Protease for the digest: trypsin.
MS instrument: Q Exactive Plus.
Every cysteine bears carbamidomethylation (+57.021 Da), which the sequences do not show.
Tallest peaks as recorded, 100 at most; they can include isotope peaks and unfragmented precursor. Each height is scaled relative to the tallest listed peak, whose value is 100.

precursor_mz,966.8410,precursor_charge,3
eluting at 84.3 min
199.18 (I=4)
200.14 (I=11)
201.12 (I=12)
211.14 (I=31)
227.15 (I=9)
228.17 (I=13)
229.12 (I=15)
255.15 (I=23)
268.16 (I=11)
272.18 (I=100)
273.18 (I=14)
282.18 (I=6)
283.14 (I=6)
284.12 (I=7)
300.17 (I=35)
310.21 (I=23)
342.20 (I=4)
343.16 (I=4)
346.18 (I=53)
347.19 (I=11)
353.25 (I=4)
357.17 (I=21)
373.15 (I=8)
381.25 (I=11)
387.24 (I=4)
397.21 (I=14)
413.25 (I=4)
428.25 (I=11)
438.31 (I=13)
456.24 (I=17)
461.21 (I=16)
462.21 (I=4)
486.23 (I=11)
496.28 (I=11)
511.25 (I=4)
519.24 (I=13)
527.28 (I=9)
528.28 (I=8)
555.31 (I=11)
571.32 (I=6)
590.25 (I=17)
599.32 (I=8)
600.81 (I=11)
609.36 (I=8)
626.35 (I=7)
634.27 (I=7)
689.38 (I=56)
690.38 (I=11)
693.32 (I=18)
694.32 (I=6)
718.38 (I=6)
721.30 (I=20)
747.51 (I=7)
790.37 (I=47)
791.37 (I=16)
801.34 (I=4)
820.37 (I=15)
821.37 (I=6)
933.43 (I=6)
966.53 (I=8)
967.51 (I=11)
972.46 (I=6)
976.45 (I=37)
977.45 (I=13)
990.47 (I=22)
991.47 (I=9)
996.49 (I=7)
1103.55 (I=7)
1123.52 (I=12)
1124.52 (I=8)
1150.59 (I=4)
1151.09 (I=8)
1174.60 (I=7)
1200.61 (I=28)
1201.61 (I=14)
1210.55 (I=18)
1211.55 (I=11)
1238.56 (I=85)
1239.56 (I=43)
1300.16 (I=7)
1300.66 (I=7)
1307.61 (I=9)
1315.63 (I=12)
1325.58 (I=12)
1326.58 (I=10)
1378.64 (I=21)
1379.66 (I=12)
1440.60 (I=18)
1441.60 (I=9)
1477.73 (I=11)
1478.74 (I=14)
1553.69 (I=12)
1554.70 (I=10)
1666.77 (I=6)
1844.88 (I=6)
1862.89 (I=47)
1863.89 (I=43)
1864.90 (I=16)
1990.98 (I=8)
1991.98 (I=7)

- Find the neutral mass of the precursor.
  Multiplying (m/z − 1.00728) by 3 gives a neutral mass of 2897.501 Da.

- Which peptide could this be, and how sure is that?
  WIIDAPLVKPVIIDDSFWTVEDGNR (confident)

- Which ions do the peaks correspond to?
  y3 (346.18) | y4 (461.21) | y5 (590.25) | y7 (790.37) | y8 (976.45) | y9 (1123.52) | y10 (1210.55) | y11 (1325.58) | y12 (1440.60) | y13 (1553.69) | y14 (1666.77) | y16 (1862.89) | y17 (1990.98) | y20 2+ (1150.59) | y23 2+ (1300.16) | b2 (300.17) | b5 (599.32) | y16-H2O (1844.88) | a2 (272.18) | a5 (571.32) | internal APL (282.18) | internal DAP (284.12) | internal PLV (310.21) | internal IID (342.20) | internal APLV (381.25) | internal IDAP (397.21) | internal PLVK (438.31) | a2 isotope (273.18) | y3 isotope (347.19) | y7 isotope (791.37) | y8 isotope (977.45) | y9 isotope (1124.52) | y20 2+ isotope (1151.09) | y10 isotope (1211.55) | y23 2+ isotope (1300.66) | y11 isotope (1326.58) | y12 isotope (1441.60) | y13 isotope (1554.70) | y16 isotope (1863.89) | y16 2nd isotope (1864.90) | y17 isotope (1991.98)

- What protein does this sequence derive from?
  CS domain-containing protein (PTTT1_LOCUS4464, A0A8J9WZX5), residues 68 to 92.